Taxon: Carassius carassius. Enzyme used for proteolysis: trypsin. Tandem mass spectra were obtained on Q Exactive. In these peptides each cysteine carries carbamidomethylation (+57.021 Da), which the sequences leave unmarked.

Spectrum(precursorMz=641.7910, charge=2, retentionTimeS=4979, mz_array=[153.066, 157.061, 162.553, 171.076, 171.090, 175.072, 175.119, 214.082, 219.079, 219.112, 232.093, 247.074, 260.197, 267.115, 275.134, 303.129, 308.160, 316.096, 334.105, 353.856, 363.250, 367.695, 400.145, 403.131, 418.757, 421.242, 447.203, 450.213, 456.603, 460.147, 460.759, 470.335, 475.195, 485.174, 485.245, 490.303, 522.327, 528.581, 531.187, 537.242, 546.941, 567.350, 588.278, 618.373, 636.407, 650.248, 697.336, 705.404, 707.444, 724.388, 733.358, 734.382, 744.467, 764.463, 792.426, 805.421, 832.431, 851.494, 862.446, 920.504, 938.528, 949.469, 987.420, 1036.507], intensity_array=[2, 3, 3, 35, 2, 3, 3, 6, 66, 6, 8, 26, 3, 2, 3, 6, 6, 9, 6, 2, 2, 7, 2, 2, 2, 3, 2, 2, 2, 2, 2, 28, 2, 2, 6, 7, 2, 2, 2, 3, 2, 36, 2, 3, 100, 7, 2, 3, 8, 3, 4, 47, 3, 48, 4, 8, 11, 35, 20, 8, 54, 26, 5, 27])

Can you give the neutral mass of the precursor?
1281.567 Da [(m/z − 1.00728) × 2].

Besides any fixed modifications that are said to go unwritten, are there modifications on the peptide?
Yes, this peptide has phosphorylation on S8.

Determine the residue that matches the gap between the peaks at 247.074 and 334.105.
It works out to 87.031, which fits serine (S) (residue mass 87.032).

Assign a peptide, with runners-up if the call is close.
DMSSGAPS[+79.9663]PLIK
Probability: 0.99

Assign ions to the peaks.
157.061  int SS-H2O
175.072  int SS
214.082  int SSG-H2O
219.079  a2
232.093  int SSG
247.074  b2
260.197  y2
303.129  int SSGA
316.096  b3-H2O
334.105  b3
367.695  y6++
403.131  b4-H2O
460.147  b5-H2O
470.335  y4
475.195  int PS[+79.9663]PL
531.187  b6-H2O
588.278  int PS[+79.9663]PLI
636.407  y6-H3PO4
707.444  y7-H3PO4
734.382  y6
764.463  y8-H3PO4
805.421  y7
851.494  y9-H3PO4
862.446  y8
938.528  y10-H3PO4
949.469  y9
1036.507  y10

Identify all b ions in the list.
b2 and b3.

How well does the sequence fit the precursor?
-0.1 ppm, based on a calculated m/z of 641.7911.

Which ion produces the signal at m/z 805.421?
It is y7 at m/z 805.421: the last 7 residues (APSPLIK), charge 1+.